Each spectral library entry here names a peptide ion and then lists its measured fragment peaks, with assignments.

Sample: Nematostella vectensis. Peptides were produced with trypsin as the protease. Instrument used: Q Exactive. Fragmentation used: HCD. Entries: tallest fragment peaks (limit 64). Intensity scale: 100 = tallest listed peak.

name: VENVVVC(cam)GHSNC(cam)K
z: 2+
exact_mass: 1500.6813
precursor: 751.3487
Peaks
129.1021 : 8 (y1-H2O)
132.0767 : 18
140.0466 : 32
141.5679 : 5
147.1124 : 5 (y1)
150.9016 : 4
169.0976 : 5
175.1189 : 6
186.1235 : 33 (internal-NV-CO)
199.1427 : 6 (internal-VV)
201.1238 : 40 (a2)
214.1185 : 22 (internal-NV)
226.0831 : 5 (internal-EN-H2O)
229.1186 : 60 (b2)
244.0928 : 17 (internal-EN)
266.0785 : 8
306.2251 : 4
307.1058 : 6
307.1403 : 6 (y2)
313.1874 : 19 (internal-NVV)
325.1509 : 7 (b3-H2O)
343.1605 : 100 (b3)
371.1553 : 6
397.2083 : 5
412.2584 : 4 (internal-NVVV)
414.2338 : 30 (a4)
442.2310 : 48 (b4)
481.2008 : 5 (y8^2)
505.5087 : 5
508.2182 : 16 (y4)
513.2999 : 6 (a5)
524.2719 : 7 (b5-NH3)
530.7399 : 5 (y9^2)
541.2958 : 17 (b5)
608.3261 : 10
637.2938 : 10 (y11^2)
645.2791 : 18 (y5)
691.2694 : 4
702.2986 : 28 (y6)
728.2931 : 4
798.3529 : 6
838.0566 : 5
862.3229 : 57 (y7)
868.4269 : 5
961.3943 : 67 (y8)
1060.4648 : 73 (y9)
1061.4531 : 25
1159.5315 : 10 (y10)
1273.5792 : 7 (y11)
1526.1354 : 5
Estimated confidence: 99%

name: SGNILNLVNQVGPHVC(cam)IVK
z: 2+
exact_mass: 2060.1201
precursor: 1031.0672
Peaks
147.1129 : 8 (y1)
200.1392 : 8 (internal-NI-CO)
228.1345 : 14 (internal-NI)
246.1817 : 11 (y2)
259.1036 : 68 (b3)
294.1552 : 8
327.1656 : 16
341.2181 : 11 (internal-NIL)
344.1927 : 38 (a4)
359.2659 : 6 (y3)
372.1877 : 51 (b4)
391.2091 : 6 (internal-VGPH)
440.2473 : 18
457.2776 : 12 (a5)
467.2600 : 6 (b5-H2O)
468.2454 : 15 (b5-NH3)
469.1970 : 6
485.2717 : 24 (b5)
519.2969 : 39 (y4)
537.2637 : 8
554.2896 : 10
564.2755 : 7
565.2614 : 14
582.2875 : 38 (b6-NH3)
599.3150 : 15 (b6)
618.3642 : 13 (y5)
664.3233 : 14
667.3724 : 7
678.3472 : 10
695.3724 : 29 (b7-NH3)
712.3997 : 31 (b7)
732.3807 : 8
743.9396 : 51
755.4279 : 6 (y6)
763.3931 : 17
766.4443 : 6
777.4166 : 8
788.9360 : 8 (y14^2)
794.4412 : 20 (b8-NH3)
811.4673 : 15 (b8)
845.4758 : 8 (y15^2)
852.4729 : 30 (y7)
891.4788 : 7
909.4958 : 100 (y8)
1008.5640 : 37 (y9)
1022.5583 : 17 (precursor-NH3^2)
1036.5417 : 9 (b10-NH3)
1053.5626 : 9 (b10)
1104.5588 : 9
1119.6018 : 12 (y10-NH3)
1135.6062 : 7 (b11-NH3)
1136.6243 : 14 (y10)
1152.6417 : 7 (b11)
1233.6416 : 9 (y11-NH3)
1250.6672 : 81 (y11)
1317.7151 : 13
1332.7086 : 9 (y12-NH3)
1349.7358 : 54 (y12)
1443.7622 : 7 (b14)
1462.8208 : 25 (y13)
1542.8358 : 7 (b15)
1559.8458 : 9 (y14-NH3)
1576.8635 : 40 (y14)
1689.9429 : 17 (y15)
Estimated confidence: 99%

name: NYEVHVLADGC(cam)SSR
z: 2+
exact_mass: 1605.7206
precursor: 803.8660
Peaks
126.8464 : 7
129.1026 : 9
136.0760 : 12 (Y immonium)
140.0472 : 9
173.1281 : 25
175.1187 : 16 (y1)
179.5338 : 7
183.1489 : 9
201.1230 : 37
203.1209 : 7
209.1391 : 12 (internal-VH-CO)
230.9495 : 6
237.1337 : 29 (internal-VH)
250.1183 : 30 (a2)
252.0639 : 8
261.1556 : 8
278.1137 : 58 (b2)
300.1918 : 10
313.5301 : 7
326.1697 : 40
407.1565 : 72 (b3)
444.1999 : 8
491.2581 : 88
551.2600 : 15 (y10^2)
551.7532 : 8
566.2327 : 71 (y5)
600.7975 : 7 (y11^2)
626.2564 : 8 (b5-NH3)
643.2815 : 38 (b5)
653.8396 : 11
654.3398 : 23
703.3859 : 8
706.9842 : 7
742.3517 : 15 (b6)
742.8260 : 7
752.2969 : 58 (y7)
762.3831 : 9
786.3647 : 8
856.4296 : 7
865.3810 : 94 (y8)
964.4474 : 63 (y9)
965.4630 : 25
981.5150 : 75
1101.5114 : 100 (y10)
1200.5752 : 14 (y11)
Estimated confidence: 99%

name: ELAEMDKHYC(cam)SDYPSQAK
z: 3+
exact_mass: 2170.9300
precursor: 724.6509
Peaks
157.1335 : 4
170.1179 : 5
173.0916 : 5 (internal-AE-CO)
181.0974 : 4
185.0921 : 3 (internal-PS)
187.1444 : 11
197.1283 : 28
201.0868 : 24 (internal-AE)
215.1389 : 100 (a2)
218.1497 : 15 (y2)
225.1229 : 11 (b2-H2O)
226.1196 : 4
231.1239 : 15
243.1335 : 25 (b2)
244.1293 : 5 (internal-DK)
268.1653 : 5
295.1404 : 5 (internal-PSQ-H2O)
296.1606 : 11 (b3-H2O)
313.1507 : 9 (internal-PSQ)
314.1702 : 5 (b3)
328.1980 : 4 (y3-H2O)
329.1806 : 6 (y3-NH3)
346.2075 : 5 (y3)
375.1701 : 3 (internal-MDK)
384.1863 : 6 (internal-PSQA)
425.2057 : 11 (b4-H2O)
433.2389 : 7 (y4)
454.7184 : 4
494.2188 : 5
512.2866 : 3 (y5-H2O)
530.2935 : 43 (y5)
619.2385 : 4
623.2626 : 4
643.9388 : 7 (y16^3)
663.2214 : 3
678.2836 : 14 (y11^2)
693.3551 : 31 (y6)
694.2851 : 5
695.3007 : 4
718.6458 : 17 (precursor-H2O^3)
731.2921 : 10 (b12-H2O^2)
742.3341 : 16 (y12^2)
791.3316 : 4 (y13-NH3^2)
799.8497 : 10 (y13^2)
808.3840 : 6 (y7)
812.8230 : 4 (b13-H2O^2)
865.3687 : 16 (y14^2)
875.3647 : 7
895.4141 : 17 (y8)
918.4114 : 11
920.8838 : 4 (y15-H2O^2)
921.3825 : 5 (y15-NH3^2)
921.8768 : 6 (y15-NH3^2 13C)
929.8912 : 9 (y15^2)
936.4180 : 7 (b8-H2O)
956.9048 : 6 (y16-NH3^2)
965.4077 : 29 (y16^2)
1055.4458 : 19 (y9)
1200.4642 : 4
1201.4625 : 4
1218.5107 : 17 (y10)
1237.4625 : 6
1355.5698 : 12 (y11)
1400.5310 : 6
Estimated confidence: 99%

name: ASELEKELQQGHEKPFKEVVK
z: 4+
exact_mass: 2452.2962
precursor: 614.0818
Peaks
175.1187 : 26
200.1392 : 24
215.1384 : 19
217.0819 : 17
226.1187 : 43
230.0763 : 16
240.1340 : 15
246.1809 : 15 (y2)
249.1595 : 18
270.1078 : 28 (b3-H2O)
288.1174 : 15 (b3)
297.1556 : 19
301.1134 : 19
315.1660 : 69
329.6518 : 18
343.1592 : 14
361.1973 : 21
442.2088 : 42
464.2344 : 14
545.3388 : 17
555.2786 : 65
557.2658 : 17
562.2543 : 14
570.3084 : 15
570.5587 : 14
595.3531 : 14
596.3381 : 42
596.5698 : 17
596.8218 : 15
604.7946 : 16
605.2865 : 22
605.7717 : 40
608.3085 : 15
634.2964 : 22
642.0247 : 22 (y16^3)
649.3688 : 22 (y11^2)
658.2981 : 91
658.4108 : 9
668.3644 : 54
669.3583 : 18
679.0367 : 19
679.3629 : 16
685.0377 : 23 (y17^3)
704.8844 : 21 (y12-NH3^2)
713.3830 : 16 (y12^2)
713.8973 : 16
722.7349 : 39 (y18^3)
759.7502 : 30
760.0742 : 36
765.7468 : 36 (y19^3)
767.4283 : 20
769.4019 : 16
777.4187 : 13 (y13^2)
781.3669 : 16
784.4220 : 46
787.3800 : 15 (b7)
794.7609 : 42 (y20^3)
833.9689 : 12 (y14^2)
834.4624 : 16
846.5093 : 28 (y7)
883.4074 : 100
898.4842 : 19 (y15^2)
927.4614 : 40
962.5323 : 15 (y16^2)
Estimated confidence: 99%